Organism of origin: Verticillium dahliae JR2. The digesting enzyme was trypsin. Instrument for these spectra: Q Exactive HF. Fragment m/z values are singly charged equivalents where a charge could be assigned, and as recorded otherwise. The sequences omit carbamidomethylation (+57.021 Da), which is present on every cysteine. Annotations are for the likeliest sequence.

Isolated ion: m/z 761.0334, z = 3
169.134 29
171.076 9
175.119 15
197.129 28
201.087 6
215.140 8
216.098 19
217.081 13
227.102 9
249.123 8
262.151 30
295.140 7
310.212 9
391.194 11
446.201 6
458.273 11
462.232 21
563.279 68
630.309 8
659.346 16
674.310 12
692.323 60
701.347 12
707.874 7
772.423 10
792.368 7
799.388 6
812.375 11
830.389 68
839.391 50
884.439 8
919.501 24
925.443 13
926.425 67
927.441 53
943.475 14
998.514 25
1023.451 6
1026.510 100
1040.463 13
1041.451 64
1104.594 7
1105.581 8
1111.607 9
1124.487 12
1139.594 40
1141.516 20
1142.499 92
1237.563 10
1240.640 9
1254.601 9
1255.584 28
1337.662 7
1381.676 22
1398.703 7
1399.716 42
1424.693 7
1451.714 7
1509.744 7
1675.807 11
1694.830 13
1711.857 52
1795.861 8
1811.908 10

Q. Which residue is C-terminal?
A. R (arginine).

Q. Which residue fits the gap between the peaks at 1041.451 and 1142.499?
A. gap=101.048; residue=threonine (T); residue mass=101.048

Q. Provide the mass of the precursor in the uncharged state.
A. The m/z less the proton mass (1.00728), all multiplied by 3, is 2280.078 Da.

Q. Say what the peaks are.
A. 175.119 -> y1, 262.151 -> y2, 391.194 -> y3, 462.232 -> y4, 563.279 -> y5, 692.323 -> y6, 839.391 -> y7, 926.425 -> y8, 1041.451 -> y9, 1142.499 -> y10, 1255.584 -> y11, 1451.714 -> y13, 630.309 -> b5, 701.347 -> b6, 830.389 -> b7, 927.441 -> b8, 1026.510 -> b9, 1139.594 -> b10, 1240.640 -> b11, 674.310 -> y6-H2O, 1124.487 -> y10-H2O, 1237.563 -> y11-H2O, 812.375 -> b7-H2O, 1337.662 -> b12-H2O, 1424.693 -> b13-H2O, 998.514 -> a9, 1111.607 -> a10, 169.134 -> internal PV-CO, 197.129 -> internal PV, 201.087 -> internal EA, 215.140 -> internal LT, 217.081 -> internal TD, 227.102 -> internal EP, 310.212 -> internal PVL

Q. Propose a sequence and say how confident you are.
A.
1. KKDEEAEPVLTDSFQ[+0.9840]TAESR, very high

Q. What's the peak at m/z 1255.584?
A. The annotation at m/z 1255.584 is y11, which stands for the last 11 residues (LTDSFQTAESR), charge 1+.

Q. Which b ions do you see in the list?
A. b5, b6, b7, b8, b9, b10 and b11.